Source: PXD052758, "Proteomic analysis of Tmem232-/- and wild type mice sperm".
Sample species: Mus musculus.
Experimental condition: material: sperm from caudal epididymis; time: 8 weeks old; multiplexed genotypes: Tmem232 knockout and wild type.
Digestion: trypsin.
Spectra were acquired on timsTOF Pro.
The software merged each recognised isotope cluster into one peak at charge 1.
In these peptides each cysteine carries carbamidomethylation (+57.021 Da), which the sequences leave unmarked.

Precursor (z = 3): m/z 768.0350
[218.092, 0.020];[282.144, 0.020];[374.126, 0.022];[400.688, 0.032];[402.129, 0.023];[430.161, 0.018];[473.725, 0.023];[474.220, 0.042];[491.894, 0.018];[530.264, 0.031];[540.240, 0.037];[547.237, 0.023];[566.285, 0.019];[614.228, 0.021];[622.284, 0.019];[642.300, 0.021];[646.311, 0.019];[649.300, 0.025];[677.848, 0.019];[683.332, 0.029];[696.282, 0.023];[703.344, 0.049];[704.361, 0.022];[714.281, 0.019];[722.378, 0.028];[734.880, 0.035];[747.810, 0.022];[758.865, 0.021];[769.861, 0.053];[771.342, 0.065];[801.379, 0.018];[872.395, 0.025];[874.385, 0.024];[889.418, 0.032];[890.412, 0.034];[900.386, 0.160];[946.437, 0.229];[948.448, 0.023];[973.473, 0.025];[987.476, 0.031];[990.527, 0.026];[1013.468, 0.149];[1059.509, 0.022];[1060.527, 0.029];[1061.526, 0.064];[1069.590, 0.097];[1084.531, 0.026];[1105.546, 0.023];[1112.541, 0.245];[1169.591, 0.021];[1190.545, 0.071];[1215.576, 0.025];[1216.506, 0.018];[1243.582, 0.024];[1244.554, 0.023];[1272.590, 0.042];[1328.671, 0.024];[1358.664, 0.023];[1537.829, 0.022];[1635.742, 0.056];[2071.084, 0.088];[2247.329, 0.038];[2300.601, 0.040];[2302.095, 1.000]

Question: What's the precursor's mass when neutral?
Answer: The value is 2301.083 Da, the product of (m/z − 1.00728) and 3.

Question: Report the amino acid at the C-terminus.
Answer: R, arginine.

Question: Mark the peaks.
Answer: {"p": 2302.095, "b9": 1112.541, "y8": 946.437, "b7": 900.386, "b8": 1013.468, "y10": 1190.545, "b6": 771.342, "y5": 703.344, "y11-NH3": 1272.590, "y6-H2O++": 400.688, "y7": 889.418, "y9++": 530.264, "y7-NH3": 872.395, "a10": 1215.576, "b10": 1243.582, "y8++": 473.725, "y9": 1059.509, "b5": 642.300, "y4": 566.285, "b10++": 622.284}

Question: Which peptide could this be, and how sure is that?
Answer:
1. MRPEQEELVMLGADHVEYR (99%)

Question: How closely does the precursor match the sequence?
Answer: Against the calculated m/z of 768.0367, the error is -2.2 ppm.

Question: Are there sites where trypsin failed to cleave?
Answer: No missed sites.